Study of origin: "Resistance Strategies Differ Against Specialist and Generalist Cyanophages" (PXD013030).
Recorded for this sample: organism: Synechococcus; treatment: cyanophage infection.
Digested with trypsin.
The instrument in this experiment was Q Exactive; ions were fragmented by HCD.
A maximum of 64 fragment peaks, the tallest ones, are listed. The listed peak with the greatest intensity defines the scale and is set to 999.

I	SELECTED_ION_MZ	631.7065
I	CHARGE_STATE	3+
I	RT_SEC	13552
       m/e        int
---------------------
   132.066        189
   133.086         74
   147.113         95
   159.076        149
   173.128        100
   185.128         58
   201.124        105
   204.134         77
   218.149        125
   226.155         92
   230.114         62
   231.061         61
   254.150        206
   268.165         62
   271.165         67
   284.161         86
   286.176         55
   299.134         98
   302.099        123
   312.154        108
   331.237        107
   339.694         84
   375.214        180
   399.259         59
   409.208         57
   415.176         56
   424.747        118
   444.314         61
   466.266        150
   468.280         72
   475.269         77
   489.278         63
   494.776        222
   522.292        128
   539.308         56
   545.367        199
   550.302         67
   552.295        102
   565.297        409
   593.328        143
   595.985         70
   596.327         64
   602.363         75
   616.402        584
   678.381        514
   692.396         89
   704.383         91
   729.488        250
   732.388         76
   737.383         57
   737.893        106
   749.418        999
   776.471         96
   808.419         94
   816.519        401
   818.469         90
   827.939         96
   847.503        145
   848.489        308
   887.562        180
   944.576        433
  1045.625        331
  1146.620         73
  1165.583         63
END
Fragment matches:
mz,ion
147.113,y1+
218.149,y2+
331.237,y3+
444.314,y4+
545.367,y5+
616.402,y6+
729.488,y7+
816.519,y8+
887.562,y9+
944.576,y10+
1045.625,y11+
254.150,b2+
565.297,b5+
678.381,b6+
749.418,b7+
848.489,b8+
201.124,y2-NH3+
1146.620,b12-H2O+
226.155,a2+
159.076,internal-TG
185.128,internal-LA
230.114,internal-TGA
268.165,internal-LAT-H2O
286.176,internal-LAT
312.154,internal-PDV
399.259,internal-LATL
409.208,internal-PPDV
522.292,internal-PPDVL
593.328,internal-PPDVLA
Best hit: (cam)-VPPDVLAVTGASLATLLAK (confidence 0.60); alternatively other (confidence 0.40)
Neutral mass: 1892.098 Da